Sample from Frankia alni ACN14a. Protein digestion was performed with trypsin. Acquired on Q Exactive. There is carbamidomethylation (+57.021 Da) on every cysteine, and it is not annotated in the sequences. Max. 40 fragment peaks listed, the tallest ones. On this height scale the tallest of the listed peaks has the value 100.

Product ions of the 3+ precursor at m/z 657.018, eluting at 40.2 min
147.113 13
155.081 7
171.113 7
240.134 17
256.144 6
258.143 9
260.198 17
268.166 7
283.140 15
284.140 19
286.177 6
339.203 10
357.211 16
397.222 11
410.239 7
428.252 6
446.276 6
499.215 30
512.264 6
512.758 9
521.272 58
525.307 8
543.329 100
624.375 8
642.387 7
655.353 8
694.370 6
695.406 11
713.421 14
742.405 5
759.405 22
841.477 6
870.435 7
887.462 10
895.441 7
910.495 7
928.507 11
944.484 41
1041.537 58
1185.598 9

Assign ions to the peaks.
147.113 y1 +K; 260.198 y2 +L; 446.276 y3 +W; 543.329 y4 +P; 759.405 y6 +TD; 887.462 y7 +Q; 944.484 y8 +G; 1041.537 y9 +P; 521.272 y9++; 1185.598 y11 +GS; 258.143 b2 +EK; 357.211 b3 +V; 642.387 b6 +SVV; 713.421 b7 +A; 841.477 b9 +AG; 928.507 b10 +S; 870.435 y7-NH3; 512.264 y9-H2O++; 512.758 y9-NH3++; 240.134 b2-H2O; 339.203 b3-H2O; 525.307 b5-H2O; 624.375 b6-H2O; 695.406 b7-H2O; 910.495 b10-H2O; 155.081 internal PG; 171.113 internal VA; 256.144 internal PW-CO; 268.166 internal VSV-H2O; 283.140 internal PGQ; 284.140 internal PW; 286.177 internal VSV; 397.222 internal PWL; 499.215 internal PGQTD

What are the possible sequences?
EKVSVVAAGSPGQTDPWLK [0.99]

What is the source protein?
Branched-chain amino acid ABC transporter, amino acid-binding protein (FRAAL3527, Q0RJZ0), residues 147 to 165.

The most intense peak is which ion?
The ion y4 gives the peak at m/z 543.329; it corresponds to the last 4 residues (PWLK), charge 1+.

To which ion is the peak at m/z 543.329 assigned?
Peak at m/z 543.329, assigned y4: the last 4 residues (PWLK), charge 1+.

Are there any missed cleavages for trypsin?
Missed after K2; count 1.